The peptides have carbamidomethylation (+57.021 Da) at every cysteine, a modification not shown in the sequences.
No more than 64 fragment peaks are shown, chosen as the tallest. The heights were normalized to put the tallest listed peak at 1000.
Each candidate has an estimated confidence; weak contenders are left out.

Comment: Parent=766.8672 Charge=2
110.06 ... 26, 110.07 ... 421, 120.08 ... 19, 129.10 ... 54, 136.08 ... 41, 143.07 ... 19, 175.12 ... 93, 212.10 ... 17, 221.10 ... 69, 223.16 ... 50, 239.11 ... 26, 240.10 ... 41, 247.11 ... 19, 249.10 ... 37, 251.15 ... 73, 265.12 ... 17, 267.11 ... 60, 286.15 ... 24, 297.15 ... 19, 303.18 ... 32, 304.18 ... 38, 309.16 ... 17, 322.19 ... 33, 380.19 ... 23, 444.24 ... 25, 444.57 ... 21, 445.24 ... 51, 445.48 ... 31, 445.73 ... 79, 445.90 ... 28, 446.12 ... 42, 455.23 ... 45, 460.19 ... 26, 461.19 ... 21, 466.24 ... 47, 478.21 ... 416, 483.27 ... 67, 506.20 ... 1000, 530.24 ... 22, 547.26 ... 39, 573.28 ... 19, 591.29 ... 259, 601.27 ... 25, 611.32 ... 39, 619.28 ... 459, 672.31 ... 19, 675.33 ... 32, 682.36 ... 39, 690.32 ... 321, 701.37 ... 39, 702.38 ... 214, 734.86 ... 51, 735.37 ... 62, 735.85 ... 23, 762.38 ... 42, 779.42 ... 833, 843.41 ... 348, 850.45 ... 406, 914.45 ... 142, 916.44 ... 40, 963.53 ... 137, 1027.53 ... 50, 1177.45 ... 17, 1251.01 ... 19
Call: (pyro)-QQEHLAPAGAPM(ox)QR
Reliability: 0.99
Also possible: none
Backbone bonds with an ion: 8 of 13
Measured neutral mass: 1531.720 Da
Fragment matches:
110.06 ... 26 none, 110.07 ... 421 imm. H, 120.08 ... 19 none, 129.10 ... 54 none, 136.08 ... 41 none, 143.07 ... 19 none, 175.12 ... 93 y_1, 212.10 ... 17 a_2, 221.10 ... 69 none, 223.16 ... 50 internal-HL-28, 239.11 ... 26 internal-EH-28, 240.10 ... 41 b_2, 247.11 ... 19 none, 249.10 ... 37 internal-EH-18, 251.15 ... 73 internal-HL, 265.12 ... 17 none, 267.11 ... 60 internal-EH, 286.15 ... 24 y_2-17, 297.15 ... 19 internal-APAG, 303.18 ... 32 y_2, 304.18 ... 38 none, 309.16 ... 17 none, 322.19 ... 33 internal-HLA, 380.19 ... 23 internal-EHL, 444.24 ... 25 none, 444.57 ... 21 none, 445.24 ... 51 none, 445.48 ... 31 none, 445.73 ... 79 none, 445.90 ... 28 none, 446.12 ... 42 none, 455.23 ... 45 none, 460.19 ... 26 none, 461.19 ... 21 none, 466.24 ... 47 none, 478.21 ... 416 a_4, 483.27 ... 67 y_4-64, 506.20 ... 1000 b_4, 530.24 ... 22 y_4-17, 547.26 ... 39 y_4, 573.28 ... 19 none, 591.29 ... 259 a_5, 601.27 ... 25 b_5-18, 611.32 ... 39 y_6-64, 619.28 ... 459 b_5, 672.31 ... 19 b_6-18, 675.33 ... 32 y_6, 682.36 ... 39 none, 690.32 ... 321 b_6, 701.37 ... 39 none, 702.38 ... 214 none, 734.86 ... 51 none, 735.37 ... 62 none, 735.85 ... 23 none, 762.38 ... 42 none, 779.42 ... 833 y_8-64, 843.41 ... 348 y_8, 850.45 ... 406 y_9-64, 914.45 ... 142 y_9, 916.44 ... 40 none, 963.53 ... 137 y_10-64, 1027.53 ... 50 y_10, 1177.45 ... 17 none, 1251.01 ... 19 none

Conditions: Proteins were subjected to digestion with trypsin. The spectra come from Q Exactive, and fragmentation was by HCD.